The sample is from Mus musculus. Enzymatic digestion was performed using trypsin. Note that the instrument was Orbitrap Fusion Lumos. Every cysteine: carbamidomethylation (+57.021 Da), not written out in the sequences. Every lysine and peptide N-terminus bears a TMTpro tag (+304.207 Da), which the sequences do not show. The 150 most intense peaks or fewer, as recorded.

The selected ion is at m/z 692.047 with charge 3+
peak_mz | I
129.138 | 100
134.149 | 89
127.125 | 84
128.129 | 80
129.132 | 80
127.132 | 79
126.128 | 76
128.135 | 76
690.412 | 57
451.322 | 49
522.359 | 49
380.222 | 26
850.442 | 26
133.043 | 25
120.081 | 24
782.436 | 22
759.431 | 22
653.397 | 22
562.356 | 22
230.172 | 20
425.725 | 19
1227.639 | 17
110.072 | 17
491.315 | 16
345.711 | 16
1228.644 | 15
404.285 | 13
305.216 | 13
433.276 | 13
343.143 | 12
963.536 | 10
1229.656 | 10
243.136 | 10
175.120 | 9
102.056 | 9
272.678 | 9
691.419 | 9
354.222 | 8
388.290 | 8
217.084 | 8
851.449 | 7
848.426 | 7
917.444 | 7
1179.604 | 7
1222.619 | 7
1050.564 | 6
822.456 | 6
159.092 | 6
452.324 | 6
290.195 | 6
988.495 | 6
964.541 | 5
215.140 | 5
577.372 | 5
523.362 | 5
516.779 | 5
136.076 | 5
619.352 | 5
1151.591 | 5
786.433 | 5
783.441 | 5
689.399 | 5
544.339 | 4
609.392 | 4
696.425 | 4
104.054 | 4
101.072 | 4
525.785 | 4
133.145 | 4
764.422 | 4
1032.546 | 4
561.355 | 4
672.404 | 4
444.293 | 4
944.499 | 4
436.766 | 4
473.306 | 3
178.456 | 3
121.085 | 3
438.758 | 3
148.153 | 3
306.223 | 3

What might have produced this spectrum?
- VSAQCLSEIEMAK: confident, 99%

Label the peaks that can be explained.
101.072 [immonium Q], 102.056 [immonium E], 104.054 [immonium M], 126.128 [reporter], 127.125 [reporter], 127.132 [reporter], 128.129 [reporter], 128.135 [reporter], 129.132 [reporter], 129.138 [reporter], 133.043 [immonium C(cam)], 133.145 [reporter], 134.149 [reporter], 215.140 [internal EI-CO], 217.084 [internal SE], 243.136 [internal EI], 305.216 [cleaved tag], 306.223 [cleaved tag M+1], 404.285 [b1], 451.322 [y1], 452.324 [y1 M+1], 473.306 [b2-H2O], 491.315 [b2], 522.359 [y2], 523.362 [y2 M+1], 544.339 [b3-H2O], 562.356 [b3], 653.397 [y3], 672.404 [b4-H2O], 690.412 [b4], 691.419 [b4 M+1], 764.422 [y4-H2O], 782.436 [y4], 783.441 [y4 M+1], 850.442 [b5], 851.449 [b5 M+1], 963.536 [b6], 964.541 [b6 M+1], 1032.546 [b7-H2O], 1050.564 [b7], 1179.604 [b8]

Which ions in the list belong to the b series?
b1, b2, b3, b4, b5, b6, b7 and b8.

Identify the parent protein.
Flotillin-1 (Flot1, O08917), residues 199 to 211; it is shared, with other genes numbering 1.